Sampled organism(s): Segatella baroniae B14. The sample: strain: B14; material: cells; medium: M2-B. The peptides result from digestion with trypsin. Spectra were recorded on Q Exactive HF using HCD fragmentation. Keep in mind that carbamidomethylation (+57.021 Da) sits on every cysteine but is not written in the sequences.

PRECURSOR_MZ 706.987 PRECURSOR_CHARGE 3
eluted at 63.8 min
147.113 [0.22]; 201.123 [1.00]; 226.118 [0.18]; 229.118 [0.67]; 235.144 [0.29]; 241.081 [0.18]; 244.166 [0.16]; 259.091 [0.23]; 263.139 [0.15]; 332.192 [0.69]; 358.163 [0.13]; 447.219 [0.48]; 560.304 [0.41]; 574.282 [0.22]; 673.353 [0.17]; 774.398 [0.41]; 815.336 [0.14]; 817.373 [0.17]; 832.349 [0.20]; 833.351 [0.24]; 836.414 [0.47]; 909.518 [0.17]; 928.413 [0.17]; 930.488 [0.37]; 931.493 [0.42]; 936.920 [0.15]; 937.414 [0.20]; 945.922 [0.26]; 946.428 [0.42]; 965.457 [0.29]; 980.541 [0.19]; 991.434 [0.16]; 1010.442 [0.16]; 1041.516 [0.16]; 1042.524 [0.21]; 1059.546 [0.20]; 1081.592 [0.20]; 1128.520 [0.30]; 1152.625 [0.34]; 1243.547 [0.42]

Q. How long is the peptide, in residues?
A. Its length is 17 residues.

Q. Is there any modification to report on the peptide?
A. Nope.

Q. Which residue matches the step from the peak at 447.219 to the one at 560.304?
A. Subtraction gives 113.085, which matches the residue mass of leucine or isoleucine (L/I) (113.084).

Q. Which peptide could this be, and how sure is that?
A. VEEEFNKDYEEFLDGQK
Probability correct: 99%

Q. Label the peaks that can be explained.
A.
* 147.113 = y1
* 201.123 = a2
* 229.118 = b2
* 241.081 = internal EE-H2O
* 259.091 = internal EE
* 332.192 = y3
* 358.163 = b3
* 447.219 = y4
* 560.304 = y5
* 836.414 = y7
* 936.920 = y15-H2O++
* 937.414 = y15-NH3++
* 945.922 = y15++
* 946.428 = y15++ M+1
* 965.457 = y8
* 991.434 = b8
* 1010.442 = y16++
* 1128.520 = y9
* 1243.547 = y10
Another precursor seems to contribute: LTDCENVLIQGVTVENSPK/3 at m/z 706.02, with y2 244.166, y5 574.282, y6 673.353, y7 774.398, b7 832.349, y9 930.488